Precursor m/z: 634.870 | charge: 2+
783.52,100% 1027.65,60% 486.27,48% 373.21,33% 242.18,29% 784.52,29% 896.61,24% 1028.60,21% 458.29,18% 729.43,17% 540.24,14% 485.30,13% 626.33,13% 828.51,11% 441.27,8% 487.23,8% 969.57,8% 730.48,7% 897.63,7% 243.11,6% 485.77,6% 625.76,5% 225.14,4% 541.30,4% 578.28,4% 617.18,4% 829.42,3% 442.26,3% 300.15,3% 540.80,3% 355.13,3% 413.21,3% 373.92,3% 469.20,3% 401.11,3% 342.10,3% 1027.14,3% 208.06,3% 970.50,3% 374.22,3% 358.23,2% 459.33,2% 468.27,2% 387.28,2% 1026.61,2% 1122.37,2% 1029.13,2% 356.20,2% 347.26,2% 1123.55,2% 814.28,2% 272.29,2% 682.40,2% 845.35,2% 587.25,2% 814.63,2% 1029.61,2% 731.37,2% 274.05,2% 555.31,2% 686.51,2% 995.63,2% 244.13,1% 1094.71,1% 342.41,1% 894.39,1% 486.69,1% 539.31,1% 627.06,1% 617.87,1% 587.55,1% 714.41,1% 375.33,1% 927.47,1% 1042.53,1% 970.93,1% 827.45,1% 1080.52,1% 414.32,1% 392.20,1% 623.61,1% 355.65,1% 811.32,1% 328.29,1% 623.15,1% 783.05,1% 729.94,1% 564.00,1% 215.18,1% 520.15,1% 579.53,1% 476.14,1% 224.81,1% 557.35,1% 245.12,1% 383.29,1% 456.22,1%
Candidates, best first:
1. LQMLPVEAIVR 0.99
PTMs: none
Elemental formula: C57H101N15O15S
Calculated mass: 1267.7322 Da
Matched intensity: 64%
Cleavages seen: 6 of 10
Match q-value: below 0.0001
From protein: phosphoribosylaminoimidazolesuccinocarboxamide synthase (AB1Y20_008033, A0AB34ITM0)
Species: Prymnesium parvum
Observed mass: 1267.725 Da
Residues the ladder does not order: P5-E7, I9-R11
What each peak is: 387.28 (y3), 458.29 (y4), 783.52 (y7), 896.61 (y8), 1027.65 (y9), 578.28 (y10++), 242.18 (b2), 373.21 (b3), 486.27 (b4), 441.27 (y4-NH3), 225.14 (b2-NH3), 355.13 (b3-H2O), 468.27 (b4-H2O), 469.20 (b4-NH3), 442.26 (y4-NH3 M+1), 459.33 (y4 M+1), 784.52 (y7 M+1), 897.63 (y8 M+1), 1028.60 (y9 M+1)

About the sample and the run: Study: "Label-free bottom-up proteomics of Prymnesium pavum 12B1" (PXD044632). The sample under study is from Prymnesium parvum. Sample conditions: strain: 12B1; material: lyophilized cell pellet; extract: tryptic peptides (urea/SDS lysate). Protease: trypsin. Spectra from Orbitrap Fusion, fragmentation method CID. Fragments were measured at unit resolution, so match them within 0.5 m/z.